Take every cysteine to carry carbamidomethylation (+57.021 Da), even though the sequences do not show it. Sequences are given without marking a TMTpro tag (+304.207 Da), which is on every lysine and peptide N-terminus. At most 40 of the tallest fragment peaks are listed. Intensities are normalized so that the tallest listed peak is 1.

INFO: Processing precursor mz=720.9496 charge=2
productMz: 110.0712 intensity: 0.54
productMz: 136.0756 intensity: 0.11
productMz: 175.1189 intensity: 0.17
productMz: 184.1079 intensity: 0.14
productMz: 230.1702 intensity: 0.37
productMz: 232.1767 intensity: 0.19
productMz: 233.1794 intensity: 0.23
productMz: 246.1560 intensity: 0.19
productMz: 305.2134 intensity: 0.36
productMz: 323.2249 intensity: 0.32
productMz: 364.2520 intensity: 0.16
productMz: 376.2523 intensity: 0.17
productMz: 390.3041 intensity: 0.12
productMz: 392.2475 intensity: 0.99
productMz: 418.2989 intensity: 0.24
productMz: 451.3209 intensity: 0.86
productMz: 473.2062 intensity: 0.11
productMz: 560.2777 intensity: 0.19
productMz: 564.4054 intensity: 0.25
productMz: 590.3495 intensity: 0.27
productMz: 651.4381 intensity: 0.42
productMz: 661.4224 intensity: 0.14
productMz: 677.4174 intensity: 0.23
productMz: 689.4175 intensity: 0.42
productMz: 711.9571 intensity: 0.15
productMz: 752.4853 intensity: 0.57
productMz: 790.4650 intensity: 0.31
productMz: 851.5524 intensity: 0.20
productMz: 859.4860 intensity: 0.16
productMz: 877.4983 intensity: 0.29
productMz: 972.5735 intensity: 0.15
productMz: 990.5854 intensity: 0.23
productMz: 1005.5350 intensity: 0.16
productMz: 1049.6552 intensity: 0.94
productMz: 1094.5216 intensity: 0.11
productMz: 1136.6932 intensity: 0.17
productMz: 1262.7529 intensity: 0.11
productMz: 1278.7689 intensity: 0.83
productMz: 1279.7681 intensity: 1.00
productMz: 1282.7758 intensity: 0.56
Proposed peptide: SPTVTSIK, probability 99%
PTMs: only the fixed ones; Monoisotopic mass: 1439.8845 Da; Error: +0.1 ppm; Observed mass: 1439.885 Da
What each peak is: y1+ at 451.32; y2+ at 564.41; y3+ at 651.44; y4+ at 752.49; y5+ at 851.55; y7+ at 1049.66; b1+ at 392.25; b3+ at 590.35; b4+ at 689.42; b5+ at 790.47; b6+ at 877.50; b7+ at 990.59; b6-H2O+ at 859.49; b7-H2O+ at 972.57; a1+ at 364.25; a4+ at 661.42; whole tag at 305.21

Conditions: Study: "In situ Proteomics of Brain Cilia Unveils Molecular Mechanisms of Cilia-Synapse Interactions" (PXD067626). Organism of origin: Mus musculus. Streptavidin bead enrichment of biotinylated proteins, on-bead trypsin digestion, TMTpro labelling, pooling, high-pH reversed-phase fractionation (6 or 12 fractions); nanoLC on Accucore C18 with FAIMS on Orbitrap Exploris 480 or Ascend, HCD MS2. Digestion: trypsin. Fragmentation by HCD.